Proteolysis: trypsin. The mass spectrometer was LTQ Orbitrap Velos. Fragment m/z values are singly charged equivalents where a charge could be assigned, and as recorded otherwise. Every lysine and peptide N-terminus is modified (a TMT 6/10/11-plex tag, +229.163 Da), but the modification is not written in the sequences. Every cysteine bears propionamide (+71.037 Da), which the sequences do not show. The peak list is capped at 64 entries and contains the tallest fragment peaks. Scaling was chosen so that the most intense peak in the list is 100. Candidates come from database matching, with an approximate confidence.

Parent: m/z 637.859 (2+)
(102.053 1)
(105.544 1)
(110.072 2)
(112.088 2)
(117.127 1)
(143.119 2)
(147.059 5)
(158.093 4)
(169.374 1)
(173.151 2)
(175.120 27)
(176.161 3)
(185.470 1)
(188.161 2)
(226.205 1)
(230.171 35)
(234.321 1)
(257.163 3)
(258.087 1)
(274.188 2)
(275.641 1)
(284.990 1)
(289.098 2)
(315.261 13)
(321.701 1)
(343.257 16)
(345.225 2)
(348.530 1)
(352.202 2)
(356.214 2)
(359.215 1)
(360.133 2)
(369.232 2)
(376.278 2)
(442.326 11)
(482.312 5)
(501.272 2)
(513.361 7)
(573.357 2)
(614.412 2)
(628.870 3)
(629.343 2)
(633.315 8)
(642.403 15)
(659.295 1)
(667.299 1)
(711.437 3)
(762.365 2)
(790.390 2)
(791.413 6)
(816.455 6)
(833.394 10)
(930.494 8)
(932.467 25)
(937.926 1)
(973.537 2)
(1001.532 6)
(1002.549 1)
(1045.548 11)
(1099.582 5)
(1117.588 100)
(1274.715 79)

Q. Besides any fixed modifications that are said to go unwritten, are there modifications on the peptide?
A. No modifications to list.

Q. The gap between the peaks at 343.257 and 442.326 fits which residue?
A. That is a gap of 99.069, so it matches valine (V) (residue mass 99.068).

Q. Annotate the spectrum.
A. 175.120 y1 +R, 274.188 y2 +V, 345.225 y3 +A, 633.315 y5 +CN, 762.365 y6 +E, 833.394 y7 +A, 932.467 y8 +V, 343.257 b1 +I, 442.326 b2 +V, 513.361 b3 +A, 642.403 b4 +E, 816.455 b5 +C, 930.494 b6 +N, 1001.532 b7 +A, 158.093 y1-NH3, 257.163 y2-NH3, 315.261 a1, 614.412 a4, 973.537 a7, 629.343 precursor-NH3++, 1274.715 precursor, 360.133 int CNA, 112.088 imm(R-NH3), 230.171 whole tag

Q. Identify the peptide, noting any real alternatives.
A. IVAECNAVR (near certain, 99%)

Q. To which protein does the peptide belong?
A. Catenin alpha-1 (Ctnna1, P26231), residues 333 to 341; the same sequence is also encoded elsewhere (other genes: 1).

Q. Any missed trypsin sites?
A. The peptide contains none.

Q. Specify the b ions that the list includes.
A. b1, b2, b3, b4, b5, b6 and b7.